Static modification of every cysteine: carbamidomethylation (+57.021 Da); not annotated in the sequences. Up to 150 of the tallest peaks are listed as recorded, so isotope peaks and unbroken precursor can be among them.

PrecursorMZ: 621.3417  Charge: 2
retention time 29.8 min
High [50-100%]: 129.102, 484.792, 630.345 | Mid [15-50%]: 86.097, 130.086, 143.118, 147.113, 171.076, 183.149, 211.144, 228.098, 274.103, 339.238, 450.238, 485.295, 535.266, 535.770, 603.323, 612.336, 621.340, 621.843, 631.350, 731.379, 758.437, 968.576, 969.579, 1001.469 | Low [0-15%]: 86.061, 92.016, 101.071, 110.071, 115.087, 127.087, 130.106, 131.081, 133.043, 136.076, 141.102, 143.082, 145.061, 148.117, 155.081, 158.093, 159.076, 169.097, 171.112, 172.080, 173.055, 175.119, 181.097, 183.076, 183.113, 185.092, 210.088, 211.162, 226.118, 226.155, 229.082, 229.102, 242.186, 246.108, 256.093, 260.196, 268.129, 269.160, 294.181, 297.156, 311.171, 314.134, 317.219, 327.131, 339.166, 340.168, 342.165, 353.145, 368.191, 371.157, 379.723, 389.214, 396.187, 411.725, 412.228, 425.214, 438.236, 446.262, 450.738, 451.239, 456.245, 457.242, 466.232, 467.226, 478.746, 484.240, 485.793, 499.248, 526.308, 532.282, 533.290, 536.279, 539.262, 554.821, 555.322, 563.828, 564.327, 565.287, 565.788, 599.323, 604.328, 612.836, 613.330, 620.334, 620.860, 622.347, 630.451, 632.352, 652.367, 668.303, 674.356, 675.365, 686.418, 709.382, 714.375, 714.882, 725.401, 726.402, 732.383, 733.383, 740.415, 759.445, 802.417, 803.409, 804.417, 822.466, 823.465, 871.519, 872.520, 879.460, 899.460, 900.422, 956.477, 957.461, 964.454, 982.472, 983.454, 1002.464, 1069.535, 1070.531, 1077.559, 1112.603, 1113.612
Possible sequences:
1) DGTPLKPSEGIK (prob. 0.99)
PTMs: none
Formula: C54H92N14O19
Calculated monoisotopic mass: 1240.6663 Da
Bond coverage: 11 of 11
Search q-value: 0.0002
Residues the ladder does not order: none
Labelled peaks: {"147.113": "y1", "260.196": "y2", "317.219": "y3", "446.262": "y4", "630.345": "y6", "758.437": "y7", "379.723": "y7++", "871.519": "y8", "968.576": "y9", "484.792": "y9++", "563.828": "y11++", "173.055": "b2", "274.103": "b3", "371.157": "b4", "484.240": "b5", "612.336": "b6", "709.382": "b7", "982.472": "b10", "129.102": "y1-H2O", "130.086": "y1-NH3", "242.186": "y2-H2O", "526.308": "y10-H2O++", "554.821": "y11-H2O++", "256.093": "b3-H2O", "353.145": "b4-H2O", "466.232": "b5-H2O", "1077.559": "b11-H2O", "145.061": "a2", "246.108": "a3", "456.245": "a5", "621.340": "parent++", "131.081": "internal-GT-CO", "143.118": "internal-GI-CO", "159.076": "internal-GT", "171.112": "internal-GI", "183.149": "internal-PL-CO", "185.092": "internal-PS", "211.144": "internal-PL", "226.155": "internal-KP", "314.134": "internal-PSE", "339.238": "internal-PLK", "652.367": "internal-PLKPSE", "86.097": "immonium L/I", "130.106": "y1-H2O M+1", "148.117": "y1 M+1", "485.295": "y9++ M+1", "485.793": "y9++ M+2", "555.322": "y11-H2O++ M+1", "564.327": "y11++ M+1", "621.843": "parent++ M+1", "622.347": "parent++ M+2", "631.350": "y6 M+1", "632.352": "y6 M+2", "759.445": "y7 M+1", "872.520": "y8 M+1", "969.579": "y9 M+1"}

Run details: The sample comes from Sus scrofa domesticus. Decellularized porcine heart extracellular matrix (HEM) hydrogel, used as a scaffold for engineered human cardiac tissues, was profiled by bottom-up proteomics. The design tests reproducibility across production batches from one donor (A#1–A#3) and across different donor hearts (A, B, C). Proteolysis: trypsin. The measurements used Q Exactive HF as the mass spectrometer and HCD for fragmentation.